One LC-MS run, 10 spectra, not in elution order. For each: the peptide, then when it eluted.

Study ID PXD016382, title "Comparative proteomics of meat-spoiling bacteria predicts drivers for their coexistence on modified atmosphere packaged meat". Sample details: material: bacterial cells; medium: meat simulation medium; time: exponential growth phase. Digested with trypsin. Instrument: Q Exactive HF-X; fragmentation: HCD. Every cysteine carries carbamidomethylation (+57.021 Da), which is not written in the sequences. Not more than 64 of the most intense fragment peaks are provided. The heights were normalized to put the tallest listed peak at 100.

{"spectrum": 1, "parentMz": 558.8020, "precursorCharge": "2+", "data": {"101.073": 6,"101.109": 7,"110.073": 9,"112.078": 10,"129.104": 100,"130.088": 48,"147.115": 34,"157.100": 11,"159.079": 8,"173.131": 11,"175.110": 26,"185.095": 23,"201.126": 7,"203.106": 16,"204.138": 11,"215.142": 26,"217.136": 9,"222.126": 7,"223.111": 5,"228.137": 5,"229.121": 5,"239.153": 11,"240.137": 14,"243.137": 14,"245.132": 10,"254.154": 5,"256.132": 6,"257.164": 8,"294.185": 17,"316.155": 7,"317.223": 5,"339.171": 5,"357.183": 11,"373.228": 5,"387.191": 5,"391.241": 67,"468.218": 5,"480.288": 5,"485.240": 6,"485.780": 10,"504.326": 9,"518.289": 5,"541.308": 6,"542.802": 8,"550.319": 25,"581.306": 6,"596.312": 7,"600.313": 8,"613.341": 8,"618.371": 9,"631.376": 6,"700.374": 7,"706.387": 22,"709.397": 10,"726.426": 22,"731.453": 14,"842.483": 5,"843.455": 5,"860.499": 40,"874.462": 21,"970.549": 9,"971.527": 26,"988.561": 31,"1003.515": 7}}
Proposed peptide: LENELEELK
Est. probability: 0.99
Ion assignments:
* 101.11 = K immonium
* 129.10 = y1-H2O
* 130.09 = y1-NH3
* 147.12 = y1
* 215.14 = a2
* 243.14 = b2
* 339.17 = b3-H2O
* 357.18 = b3
* 468.22 = b4-H2O
* 518.29 = y4
* 581.31 = b5-H2O
* 631.38 = y5
* 874.46 = y7
* 1003.52 = y8
Apparently also in the isolation window: KQEINLPFK (2+, m/z 558.83): b2 257.16, y2 294.19, y3 391.24, y4 504.33, b5 613.34, y5 618.37, b6 726.43, y6 731.45, y7 860.50, b8 970.55, y8 988.56
Eluted at 42.7 min

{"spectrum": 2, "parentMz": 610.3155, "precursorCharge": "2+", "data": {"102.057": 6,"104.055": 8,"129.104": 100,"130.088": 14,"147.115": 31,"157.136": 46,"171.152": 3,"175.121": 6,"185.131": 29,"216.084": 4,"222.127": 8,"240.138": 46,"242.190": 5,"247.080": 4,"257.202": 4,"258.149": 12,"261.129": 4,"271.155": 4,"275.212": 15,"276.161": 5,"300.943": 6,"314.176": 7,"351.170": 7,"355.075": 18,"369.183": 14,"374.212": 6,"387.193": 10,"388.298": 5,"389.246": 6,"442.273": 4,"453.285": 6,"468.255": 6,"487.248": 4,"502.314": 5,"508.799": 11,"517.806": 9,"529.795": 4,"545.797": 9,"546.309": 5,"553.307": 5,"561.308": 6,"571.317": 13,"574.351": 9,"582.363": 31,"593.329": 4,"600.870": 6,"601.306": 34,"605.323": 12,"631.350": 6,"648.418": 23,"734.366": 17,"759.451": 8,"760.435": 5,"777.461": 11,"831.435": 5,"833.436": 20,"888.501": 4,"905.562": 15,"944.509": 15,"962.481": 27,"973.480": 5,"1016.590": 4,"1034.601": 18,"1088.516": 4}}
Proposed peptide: EKEVESELEK
Est. probability: 0.99
Ion assignments:
* 102.06 = a1
* 129.10 = y1-H2O
* 130.09 = y1-NH3
* 147.12 = y1
* 240.14 = b2-H2O
* 258.15 = b2
* 276.16 = y2
* 369.18 = b3-H2O
* 387.19 = b3
* 389.25 = y3
* 468.26 = b4-H2O
* 545.80 = y9(2+)
* 601.31 = prec-H2O(2+)
* 605.32 = y5
* 734.37 = y6
* 833.44 = y7
* 962.48 = y8
Apparently also in the isolation window: AIEKEPYLKK (2+, m/z 609.87): b2 185.13, y2 275.21, b3 314.18, y3 388.30, b4 442.27, b5 571.32, y5 648.42, y6 777.46, b7 831.44, y7 905.56, y8 1034.60
Eluted at 27.8 min

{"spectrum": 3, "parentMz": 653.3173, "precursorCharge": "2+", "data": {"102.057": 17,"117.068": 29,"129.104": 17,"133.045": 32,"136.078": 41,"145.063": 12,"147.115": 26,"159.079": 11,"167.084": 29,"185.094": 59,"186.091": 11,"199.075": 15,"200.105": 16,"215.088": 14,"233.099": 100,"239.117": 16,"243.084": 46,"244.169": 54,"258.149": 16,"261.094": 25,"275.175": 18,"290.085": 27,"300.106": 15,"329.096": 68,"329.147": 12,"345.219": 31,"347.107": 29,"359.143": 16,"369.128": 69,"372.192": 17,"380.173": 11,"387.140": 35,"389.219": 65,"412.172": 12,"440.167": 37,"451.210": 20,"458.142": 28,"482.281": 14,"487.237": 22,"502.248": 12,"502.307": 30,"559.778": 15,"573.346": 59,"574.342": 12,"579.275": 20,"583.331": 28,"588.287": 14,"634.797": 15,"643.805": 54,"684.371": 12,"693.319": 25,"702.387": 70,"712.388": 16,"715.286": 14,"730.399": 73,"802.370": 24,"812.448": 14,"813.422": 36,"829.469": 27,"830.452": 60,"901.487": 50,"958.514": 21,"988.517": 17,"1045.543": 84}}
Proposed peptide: EMGSAQEALNQK
Est. probability: 0.99
Ion assignments:
* 102.06 = a1
* 117.07 = int GS-CO
* 129.10 = y1-H2O
* 145.06 = int GS
* 147.12 = y1
* 159.08 = int SA
* 200.11 = int AQ
* 233.10 = a2
* 243.08 = b2-H2O
* 258.15 = y2-NH3
* 261.09 = b2
* 275.18 = y2
* 300.11 = b3-H2O
* 329.15 = int AQE
* 372.19 = y3-NH3
* 387.14 = b4-H2O
* 389.22 = y3
* 502.31 = y4
* 573.35 = y5
* 684.37 = y6-H2O
* 702.39 = y6
* 715.29 = b7-H2O
* 813.42 = y7-NH3
* 830.45 = y7
* 901.49 = y8
* 988.52 = y9
* 1045.54 = y10
Eluted at 31.6 min

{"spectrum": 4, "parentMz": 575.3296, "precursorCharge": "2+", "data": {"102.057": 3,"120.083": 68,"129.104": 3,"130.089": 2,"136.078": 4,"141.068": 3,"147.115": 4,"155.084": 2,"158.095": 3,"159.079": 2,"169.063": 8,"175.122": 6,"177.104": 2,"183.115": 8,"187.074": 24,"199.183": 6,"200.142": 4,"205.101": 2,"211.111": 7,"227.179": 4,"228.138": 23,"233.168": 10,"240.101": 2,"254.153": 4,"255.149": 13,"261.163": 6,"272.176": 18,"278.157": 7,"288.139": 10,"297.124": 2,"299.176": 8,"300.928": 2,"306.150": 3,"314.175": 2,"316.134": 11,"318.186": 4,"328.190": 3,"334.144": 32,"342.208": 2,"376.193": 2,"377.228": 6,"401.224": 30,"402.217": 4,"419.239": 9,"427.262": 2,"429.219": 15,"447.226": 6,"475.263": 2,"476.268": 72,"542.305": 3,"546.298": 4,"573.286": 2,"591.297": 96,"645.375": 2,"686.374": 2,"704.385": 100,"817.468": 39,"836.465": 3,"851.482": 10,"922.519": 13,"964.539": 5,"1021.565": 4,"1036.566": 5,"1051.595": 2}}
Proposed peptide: LNAFLDVVMK
Est. probability: 0.99
Ion assignments:
* 120.08 = F immonium
* 129.10 = y1-H2O
* 130.09 = y1-NH3
* 147.12 = y1
* 200.14 = a2
* 211.11 = b2-NH3
* 228.14 = b2
* 278.16 = y2
* 299.18 = b3
* 314.18 = int DVV
* 328.19 = int LDV
* 376.19 = int FLD
* 377.23 = y3
* 427.26 = int LDVV
* 429.22 = b4-NH3
* 475.26 = int FLDV
* 542.31 = b5-NH3
* 851.48 = y7
* 922.52 = y8
* 1036.57 = y9
Apparently also in the isolation window: EGFLLDGFPR (2+, m/z 575.80): y1 175.12, b2 187.07, y2 272.18, b3 334.14, y4 476.27, y5 591.30, y6 704.39, y7 817.47, y8 964.54, y9 1021.57
Eluted at 57.7 min

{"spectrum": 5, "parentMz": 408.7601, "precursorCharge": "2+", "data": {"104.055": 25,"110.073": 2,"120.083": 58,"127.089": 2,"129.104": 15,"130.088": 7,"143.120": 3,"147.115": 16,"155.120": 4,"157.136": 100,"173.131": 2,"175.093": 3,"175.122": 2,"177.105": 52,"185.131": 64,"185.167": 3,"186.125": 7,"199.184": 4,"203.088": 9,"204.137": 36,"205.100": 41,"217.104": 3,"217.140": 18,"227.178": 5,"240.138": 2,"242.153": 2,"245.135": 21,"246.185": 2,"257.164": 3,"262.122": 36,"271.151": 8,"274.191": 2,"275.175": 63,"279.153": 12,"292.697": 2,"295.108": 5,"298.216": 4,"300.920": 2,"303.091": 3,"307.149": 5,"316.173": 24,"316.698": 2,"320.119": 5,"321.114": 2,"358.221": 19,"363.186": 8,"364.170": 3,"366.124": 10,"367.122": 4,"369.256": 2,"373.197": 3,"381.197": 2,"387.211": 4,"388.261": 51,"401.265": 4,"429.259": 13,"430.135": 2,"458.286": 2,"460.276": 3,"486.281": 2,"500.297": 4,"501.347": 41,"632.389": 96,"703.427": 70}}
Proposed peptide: LAMLLAGK
Est. probability: 0.99
Ion assignments:
* 104.06 = M immonium
* 129.10 = y1-H2O
* 130.09 = y1-NH3
* 147.12 = y1
* 157.14 = a2
* 175.09 = int AM-CO
* 185.13 = b2
* 186.13 = y2-H2O
* 199.18 = int LL-CO
* 203.09 = int AM
* 204.14 = y2
* 217.14 = int ML-CO
* 227.18 = int LL
* 242.15 = int LAG
* 245.14 = int ML
* 257.16 = y3-H2O
* 275.18 = y3
* 298.22 = int LLA
* 316.17 = b3
* 316.70 = y6(2+)
* 358.22 = int MLL
* 388.26 = y4
* 401.27 = a4
* 429.26 = b4
* 501.35 = y5
* 632.39 = y6
* 703.43 = y7
Eluted at 45.1 min

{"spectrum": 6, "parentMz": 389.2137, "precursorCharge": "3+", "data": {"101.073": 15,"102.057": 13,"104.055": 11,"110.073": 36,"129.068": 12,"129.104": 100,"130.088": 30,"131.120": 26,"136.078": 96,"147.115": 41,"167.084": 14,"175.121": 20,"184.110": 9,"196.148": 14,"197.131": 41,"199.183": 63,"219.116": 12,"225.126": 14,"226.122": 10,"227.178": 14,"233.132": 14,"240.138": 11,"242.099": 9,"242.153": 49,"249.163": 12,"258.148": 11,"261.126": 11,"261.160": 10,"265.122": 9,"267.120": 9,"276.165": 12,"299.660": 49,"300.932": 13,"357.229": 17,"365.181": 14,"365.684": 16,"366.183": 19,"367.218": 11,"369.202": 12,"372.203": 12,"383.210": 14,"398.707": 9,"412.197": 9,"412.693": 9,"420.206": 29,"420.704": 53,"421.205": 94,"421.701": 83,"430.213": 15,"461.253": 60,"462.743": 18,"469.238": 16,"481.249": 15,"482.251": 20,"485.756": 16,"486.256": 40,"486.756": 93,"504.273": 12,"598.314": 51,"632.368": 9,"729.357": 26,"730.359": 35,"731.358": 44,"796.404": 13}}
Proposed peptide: QIYEKDIEK
Est. probability: 0.98
Ion assignments:
* 101.07 = a1
* 102.06 = E immonium
* 129.10 = y1-H2O
* 130.09 = y1-NH3
* 136.08 = Y immonium
* 147.12 = y1
* 225.13 = b2-NH3
* 242.15 = b2
* 258.15 = y2-H2O
* 372.20 = y6-H2O(2+)
* 383.21 = prec-H2O(3+)
* 462.74 = y7(2+)
* 504.27 = y4
* 632.37 = y5
Eluted at 28.6 min

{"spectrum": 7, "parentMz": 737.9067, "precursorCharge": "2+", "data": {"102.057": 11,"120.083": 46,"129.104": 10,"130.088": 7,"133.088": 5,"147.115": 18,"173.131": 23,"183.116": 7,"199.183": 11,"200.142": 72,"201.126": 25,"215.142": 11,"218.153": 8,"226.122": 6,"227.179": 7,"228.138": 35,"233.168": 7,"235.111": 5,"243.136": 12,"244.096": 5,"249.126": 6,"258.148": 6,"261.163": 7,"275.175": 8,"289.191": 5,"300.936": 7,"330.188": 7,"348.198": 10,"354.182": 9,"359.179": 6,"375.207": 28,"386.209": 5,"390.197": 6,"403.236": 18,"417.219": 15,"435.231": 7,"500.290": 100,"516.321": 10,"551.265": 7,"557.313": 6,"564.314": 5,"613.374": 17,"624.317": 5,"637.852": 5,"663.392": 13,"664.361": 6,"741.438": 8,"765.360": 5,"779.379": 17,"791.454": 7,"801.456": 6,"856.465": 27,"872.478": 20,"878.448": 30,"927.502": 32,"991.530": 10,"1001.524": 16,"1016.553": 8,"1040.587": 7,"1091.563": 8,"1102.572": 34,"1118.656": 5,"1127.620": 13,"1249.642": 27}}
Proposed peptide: SIFSIAGEITTHAK
Est. probability: 0.99
Ion assignments:
* 102.06 = E immonium
* 120.08 = F immonium
* 129.10 = y1-H2O
* 130.09 = y1-NH3
* 147.12 = y1
* 173.13 = a2
* 183.12 = b2-H2O
* 200.14 = y2-H2O
* 201.13 = b2
* 218.15 = y2
* 330.19 = b3-H2O
* 348.20 = b3
* 417.22 = b4-H2O
* 435.23 = b4
* 557.31 = y5
* 564.31 = y11(2+)
* 637.85 = y12(2+)
* 856.47 = y8
* 927.50 = y9
* 1040.59 = y10
* 1127.62 = y11
Apparently also in the isolation window: NLFTEMQLPQQK (2+, m/z 738.89): b2 228.14, y2 275.18, b3 375.21, y3 403.24, y4 500.29, y5 613.37, y6 741.44, y7 872.48, y8 1001.52, y9 1102.57, y10 1249.64
Eluted at 53.2 min

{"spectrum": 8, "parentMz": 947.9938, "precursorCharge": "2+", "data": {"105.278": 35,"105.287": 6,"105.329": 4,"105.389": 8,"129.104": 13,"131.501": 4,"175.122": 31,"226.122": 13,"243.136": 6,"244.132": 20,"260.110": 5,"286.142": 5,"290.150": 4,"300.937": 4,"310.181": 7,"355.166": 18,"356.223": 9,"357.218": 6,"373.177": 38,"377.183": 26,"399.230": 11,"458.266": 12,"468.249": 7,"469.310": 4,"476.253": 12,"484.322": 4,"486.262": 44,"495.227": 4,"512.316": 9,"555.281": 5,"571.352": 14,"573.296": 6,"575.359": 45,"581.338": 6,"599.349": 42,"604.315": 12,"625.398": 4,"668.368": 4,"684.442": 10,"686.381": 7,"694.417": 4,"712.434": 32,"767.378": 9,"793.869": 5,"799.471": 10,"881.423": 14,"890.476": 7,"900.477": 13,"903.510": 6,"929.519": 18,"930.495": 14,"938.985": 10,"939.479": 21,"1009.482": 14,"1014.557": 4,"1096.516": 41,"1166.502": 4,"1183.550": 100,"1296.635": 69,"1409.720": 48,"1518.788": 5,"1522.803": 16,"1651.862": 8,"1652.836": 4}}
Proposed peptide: DKEILLSSQNYQVSDR
Est. probability: 0.99
Ion assignments:
* 175.12 = y1
* 226.12 = b2-H2O
* 243.14 = int EI
* 244.13 = b2
* 290.15 = y2
* 355.17 = b3-H2O
* 356.22 = int EIL
* 373.18 = b3
* 377.18 = y3
* 458.27 = a4
* 468.25 = b4-H2O
* 469.31 = int EILL
* 476.25 = y4
* 484.32 = int KEIL
* 486.26 = b4
* 571.35 = a5
* 581.34 = b5-H2O
* 599.35 = b5
* 604.32 = y5
* 684.44 = a6
* 694.42 = b6-H2O
* 712.43 = b6
* 767.38 = y6
* 799.47 = b7
* 881.42 = y7
* 890.48 = y15(2+)
* 938.99 = prec-H2O(2+)
* 939.48 = prec-NH3(2+)
* 1009.48 = y8
* 1014.56 = b9
* 1096.52 = y9
* 1183.55 = y10
* 1296.64 = y11
* 1409.72 = y12
* 1518.79 = b13
* 1522.80 = y13
* 1651.86 = y14
Eluted at 41.0 min

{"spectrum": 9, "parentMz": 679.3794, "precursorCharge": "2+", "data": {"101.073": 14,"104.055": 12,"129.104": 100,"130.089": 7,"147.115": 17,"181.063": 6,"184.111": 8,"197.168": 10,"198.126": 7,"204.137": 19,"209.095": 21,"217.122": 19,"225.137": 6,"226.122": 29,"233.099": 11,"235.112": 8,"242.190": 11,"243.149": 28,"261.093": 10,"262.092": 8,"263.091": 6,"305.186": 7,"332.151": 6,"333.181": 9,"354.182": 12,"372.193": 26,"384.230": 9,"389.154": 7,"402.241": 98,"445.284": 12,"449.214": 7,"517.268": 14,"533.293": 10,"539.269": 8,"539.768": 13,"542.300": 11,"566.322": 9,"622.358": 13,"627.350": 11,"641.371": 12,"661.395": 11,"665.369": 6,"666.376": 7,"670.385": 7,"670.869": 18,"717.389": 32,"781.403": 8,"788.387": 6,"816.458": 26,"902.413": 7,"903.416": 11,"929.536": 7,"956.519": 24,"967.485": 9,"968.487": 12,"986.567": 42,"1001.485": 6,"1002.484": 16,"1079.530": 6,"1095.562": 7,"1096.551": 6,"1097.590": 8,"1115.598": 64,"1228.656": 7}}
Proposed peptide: NKEGLVSIDPTGK
Est. probability: 0.99
Ion assignments:
* 129.10 = y1-H2O
* 130.09 = y1-NH3
* 147.12 = y1
* 204.14 = y2
* 225.14 = b2-H2O
* 226.12 = b2-NH3
* 243.15 = b2
* 305.19 = y3
* 354.18 = b3-H2O
* 372.19 = b3
* 384.23 = y4-H2O
* 402.24 = y4
* 517.27 = y5
* 542.30 = b5
* 622.36 = y12(2+)
* 641.37 = b6
* 670.87 = prec-NH3(2+)
* 717.39 = y7
* 816.46 = y8
* 929.54 = y9
* 956.52 = b9
* 986.57 = y10
* 1097.59 = y11-H2O
Eluted at 37.4 min

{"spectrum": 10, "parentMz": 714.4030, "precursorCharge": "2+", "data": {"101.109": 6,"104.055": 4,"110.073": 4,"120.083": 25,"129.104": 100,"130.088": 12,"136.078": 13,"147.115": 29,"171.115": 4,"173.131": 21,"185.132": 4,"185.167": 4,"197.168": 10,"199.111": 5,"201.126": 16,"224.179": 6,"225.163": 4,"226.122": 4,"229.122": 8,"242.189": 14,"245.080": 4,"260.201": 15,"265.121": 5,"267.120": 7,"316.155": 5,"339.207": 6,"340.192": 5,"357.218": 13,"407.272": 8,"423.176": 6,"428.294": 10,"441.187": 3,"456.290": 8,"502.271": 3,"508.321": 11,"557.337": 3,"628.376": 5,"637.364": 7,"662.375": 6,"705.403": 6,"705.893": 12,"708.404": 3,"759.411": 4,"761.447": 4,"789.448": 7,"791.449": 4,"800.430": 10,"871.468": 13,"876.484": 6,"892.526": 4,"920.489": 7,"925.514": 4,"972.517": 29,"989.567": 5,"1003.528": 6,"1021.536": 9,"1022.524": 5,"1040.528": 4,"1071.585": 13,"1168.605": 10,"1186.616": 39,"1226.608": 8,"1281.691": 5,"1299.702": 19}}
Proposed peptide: KLDVTAYETFLK
Est. probability: 0.99
Ion assignments:
* 101.11 = a1
* 120.08 = F immonium
* 129.10 = y1-H2O
* 130.09 = y1-NH3
* 136.08 = Y immonium
* 147.12 = y1
* 173.13 = int VT-CO
* 201.13 = int VT
* 224.18 = b2-H2O
* 225.16 = b2-NH3
* 229.12 = int LD
* 242.19 = b2
* 260.20 = y2
* 316.16 = int DVT
* 339.21 = b3-H2O
* 340.19 = b3-NH3
* 357.22 = b3
* 407.27 = y3
* 428.29 = a4
* 456.29 = b4
* 508.32 = y4
* 557.34 = b5
* 628.38 = b6
* 637.36 = y5
* 705.40 = prec-H2O(2+)
* 705.89 = prec-NH3(2+)
* 791.45 = b7
* 800.43 = y6
* 871.47 = y7
* 920.49 = b8
* 972.52 = y8
* 1003.53 = b9-H2O
* 1021.54 = b9
* 1071.59 = y9
* 1168.61 = b10
* 1186.62 = y10
* 1281.69 = b11
* 1299.70 = y11
Eluted at 52.2 min